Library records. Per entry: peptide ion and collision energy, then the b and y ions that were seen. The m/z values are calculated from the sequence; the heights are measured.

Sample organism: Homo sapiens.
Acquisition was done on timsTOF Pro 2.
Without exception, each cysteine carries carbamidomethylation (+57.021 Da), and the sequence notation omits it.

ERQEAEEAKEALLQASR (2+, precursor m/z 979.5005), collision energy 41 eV
Masse 543.252 Int. 1000 b4+ | Masse 574.331 Int. 738 y5+ | Masse 758.452 Int. 523 y7+ |
Masse 887.495 Int. 169 y8+ | Masse 1215.669 Int. 338 y11+

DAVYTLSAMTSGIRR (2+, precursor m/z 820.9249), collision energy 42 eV
Masse 286.140 Int. 565 b3+ | Masse 588.358 Int. 273 y5+ | Masse 663.335 Int. 475 b6+ |
Masse 689.405 Int. 232 y6+ | Masse 820.446 Int. 141 y7+ | Masse 821.404 Int. 1000 b8+ |
Masse 891.483 Int. 111 y8+ | Masse 978.515 Int. 384 y9+ | Masse 1091.599 Int. 545 y10+ |
Masse 1192.647 Int. 222 y11+ | Masse 1355.710 Int. 283 y12+

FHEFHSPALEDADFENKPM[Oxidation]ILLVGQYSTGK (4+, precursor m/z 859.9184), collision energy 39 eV
Masse 285.135 Int. 185 b2+ | Masse 305.182 Int. 244 y3+ | Masse 342.172 Int. 585 y6++ |
Masse 349.656 Int. 393 b5++ | Masse 392.214 Int. 156 y4+ | Masse 393.172 Int. 170 b6++ |
Masse 414.177 Int. 348 b3+ | Masse 420.217 Int. 444 y8++ | Masse 476.759 Int. 578 y9++ |
Masse 477.217 Int. 430 b8++ | Masse 533.301 Int. 74 y10++ | Masse 533.759 Int. 1000 b9++ |
Masse 555.277 Int. 81 y5+ | Masse 561.246 Int. 363 b4+ | Masse 598.280 Int. 326 b10++ |
Masse 655.794 Int. 763 b11++ | Masse 683.336 Int. 89 y6+ | Masse 691.312 Int. 993 b12++ |
Masse 698.305 Int. 237 b5+ | Masse 711.887 Int. 607 y13++ | Masse 740.357 Int. 696 y7+ |
Masse 748.826 Int. 267 b13++ | Masse 775.934 Int. 74 y14++ | Masse 785.337 Int. 541 b6+ |
Masse 822.360 Int. 163 b14++ | Masse 832.956 Int. 363 y15++ | Masse 839.426 Int. 629 y8+ |
Masse 897.477 Int. 215 y16++ | Masse 952.510 Int. 415 y9+ | Masse 953.426 Int. 785 b8+ |
Masse 971.011 Int. 89 y17++ | Masse 1028.525 Int. 259 y18++ | Masse 1064.043 Int. 563 y19++ |
Masse 1065.594 Int. 74 y10+ | Masse 1066.510 Int. 89 b9+ | Masse 1121.557 Int. 319 y20++ |
Masse 1129.994 Int. 178 b19++ | Masse 1178.678 Int. 133 y11+ | Masse 1186.078 Int. 274 y21++ |
Masse 1186.536 Int. 185 b20++ | Masse 1299.620 Int. 163 b22++ | Masse 1310.580 Int. 178 b11+ |
Masse 1326.665 Int. 89 y24++ | Masse 1370.181 Int. 81 y25++ | Masse 1381.617 Int. 74 b12+ |
Masse 1422.766 Int. 415 y13+ | Masse 1496.644 Int. 81 b13+

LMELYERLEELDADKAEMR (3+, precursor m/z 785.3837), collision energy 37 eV
Masse 245.132 Int. 461 b2+ | Masse 306.159 Int. 471 y2+ | Masse 374.174 Int. 333 b3+ |
Masse 375.184 Int. 647 y6++ | Masse 410.703 Int. 98 y7++ | Masse 435.202 Int. 422 y3+ |
Masse 468.216 Int. 314 y8++ | Masse 487.258 Int. 363 b4+ | Masse 506.239 Int. 314 y4+ |
Masse 524.758 Int. 108 y9++ | Masse 589.280 Int. 471 y10++ | Masse 634.334 Int. 676 y5+ |
Masse 710.363 Int. 196 b11++ | Masse 749.361 Int. 225 y6+ | Masse 779.364 Int. 363 b6+ |
Masse 788.393 Int. 373 y13++ | Masse 820.398 Int. 245 y7+ | Masse 852.915 Int. 392 y14++ |
Masse 860.909 Int. 373 b14++ | Masse 934.446 Int. 235 y15++ | Masse 935.425 Int. 1000 y8+ |
Masse 990.988 Int. 167 y16++ | Masse 1024.996 Int. 294 b17++ | Masse 1048.550 Int. 98 b8+ |
Masse 1055.510 Int. 833 y17++ | Masse 1121.030 Int. 323 y18++ | Masse 1177.592 Int. 245 b9+ |
Masse 1306.635 Int. 127 b10+

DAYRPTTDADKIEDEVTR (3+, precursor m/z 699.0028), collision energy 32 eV
Masse 375.235 Int. 369 y3+ | Masse 431.219 Int. 551 y7++ | Masse 495.267 Int. 497 y8++ |
Masse 496.228 Int. 150 b9++ | Masse 504.278 Int. 428 y4+ | Masse 506.236 Int. 230 b4+ |
Masse 552.780 Int. 273 y9++ | Masse 553.741 Int. 262 b10++ | Masse 588.299 Int. 1000 y10++ |
Masse 617.789 Int. 230 b11++ | Masse 619.305 Int. 417 y5+ | Masse 645.812 Int. 289 y11++ |
Masse 674.331 Int. 369 b12++ | Masse 704.336 Int. 257 b6+ | Masse 738.852 Int. 300 b13++ |
Masse 748.347 Int. 460 y6+ | Masse 796.365 Int. 465 b14++ | Masse 805.384 Int. 118 b7+ |
Masse 861.431 Int. 529 y7+ | Masse 910.421 Int. 481 b16++ | Masse 920.411 Int. 401 b8+ |
Masse 960.945 Int. 273 b17++ | Masse 989.526 Int. 262 y8+ | Masse 991.448 Int. 139 b9+ |
Masse 1104.553 Int. 112 y9+ | Masse 1106.475 Int. 53 b10+ | Masse 1234.570 Int. 305 b11+ |
Masse 1476.697 Int. 166 b13+

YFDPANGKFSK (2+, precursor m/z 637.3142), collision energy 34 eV
Masse 311.139 Int. 1000 b2+ | Masse 381.213 Int. 300 y3+ | Masse 426.166 Int. 800 b3+ |
Masse 566.330 Int. 513 y5+ | Masse 680.373 Int. 587 y6+ | Masse 751.410 Int. 300 y7+ |
Masse 848.462 Int. 325 y8+ | Masse 963.489 Int. 350 y9+ | Masse 1110.558 Int. 438 y10+

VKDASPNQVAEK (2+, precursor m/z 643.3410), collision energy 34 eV
Masse 343.198 Int. 800 b3+ | Masse 347.193 Int. 1000 y3+ | Masse 785.415 Int. 511 y7+ |
Masse 943.484 Int. 556 y9+ | Masse 1058.511 Int. 289 y10+

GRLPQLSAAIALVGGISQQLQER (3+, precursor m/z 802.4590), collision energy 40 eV
Masse 412.243 Int. 714 b8++ | Masse 432.220 Int. 843 y3+ | Masse 447.761 Int. 1000 b9++ |
Masse 504.303 Int. 657 b10++ | Masse 539.822 Int. 714 b11++ | Masse 545.304 Int. 371 y4+ |
Masse 894.516 Int. 457 b9+ | Masse 1001.537 Int. 829 y8+ | Masse 1058.559 Int. 186 y9+ |
Masse 1078.637 Int. 143 b11+ | Masse 1115.580 Int. 486 y10+

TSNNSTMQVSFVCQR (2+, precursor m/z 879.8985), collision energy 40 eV
Masse 417.173 Int. 1000 b4+ | Masse 463.208 Int. 923 y3+ | Masse 562.277 Int. 397 y4+ |
Masse 605.253 Int. 282 b6+ | Masse 709.345 Int. 359 y5+ | Masse 796.377 Int. 154 y6+ |
Masse 895.445 Int. 128 y7+ | Masse 963.420 Int. 141 b9+ | Masse 1023.504 Int. 128 y8+ |
Masse 1255.592 Int. 141 y10+ | Masse 1456.620 Int. 321 b13+ | Masse 1570.710 Int. 667 y13+

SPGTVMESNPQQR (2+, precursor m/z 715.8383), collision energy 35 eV
Masse 343.161 Int. 500 b4+ | Masse 442.230 Int. 981 b5+ | Masse 528.289 Int. 278 y4+ |
Masse 573.270 Int. 204 b6+ | Masse 642.332 Int. 426 y5+ | Masse 702.313 Int. 852 b7+ |
Masse 729.364 Int. 1000 y6+ | Masse 858.406 Int. 815 y7+ | Masse 989.447 Int. 519 y8+ |
Masse 1088.515 Int. 222 y9+

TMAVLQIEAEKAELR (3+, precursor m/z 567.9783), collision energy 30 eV
Masse 288.203 Int. 200 y2+ | Masse 304.133 Int. 669 b3+ | Masse 403.201 Int. 87 b4+ |
Masse 417.246 Int. 235 y3+ | Masse 529.796 Int. 496 y9++ | Masse 616.378 Int. 235 y5+ |
Masse 650.367 Int. 1000 y11++ | Masse 735.420 Int. 304 y13++ | Masse 745.420 Int. 209 y6+ |
Masse 816.457 Int. 87 y7+ | Masse 945.500 Int. 417 y8+ | Masse 1058.584 Int. 96 y9+ |
Masse 1186.643 Int. 87 y10+ | Masse 1299.727 Int. 348 y11+

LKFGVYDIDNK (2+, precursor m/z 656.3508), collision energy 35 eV
Masse 242.186 Int. 157 b2+ | Masse 261.156 Int. 417 y2+ | Masse 376.183 Int. 296 y3+ |
Masse 389.255 Int. 1000 b3+ | Masse 489.267 Int. 454 y4+ | Masse 545.345 Int. 306 b5+ |
Masse 604.294 Int. 315 y5+ | Masse 767.357 Int. 685 y6+ | Masse 823.435 Int. 231 b7+ |
Masse 866.425 Int. 93 y7+ | Masse 923.447 Int. 861 y8+ | Masse 936.519 Int. 93 b8+ |
Masse 1051.546 Int. 222 b9+ | Masse 1070.515 Int. 537 y9+ | Masse 1165.589 Int. 389 b10+

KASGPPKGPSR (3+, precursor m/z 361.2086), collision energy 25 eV
Masse 262.151 Int. 191 y2+ | Masse 272.664 Int. 162 y5++ | Masse 344.193 Int. 439 b4+ |
Masse 359.204 Int. 176 y3+ | Masse 369.716 Int. 259 y7++ | Masse 398.227 Int. 36 y8++ |
Masse 416.225 Int. 1000 y4+ | Masse 441.246 Int. 43 b5+ | Masse 441.743 Int. 180 y9++ |
Masse 477.262 Int. 201 y10++ | Masse 538.298 Int. 47 b6+ | Masse 544.320 Int. 263 y5+ |
Masse 641.373 Int. 935 y6+ | Masse 738.426 Int. 137 y7+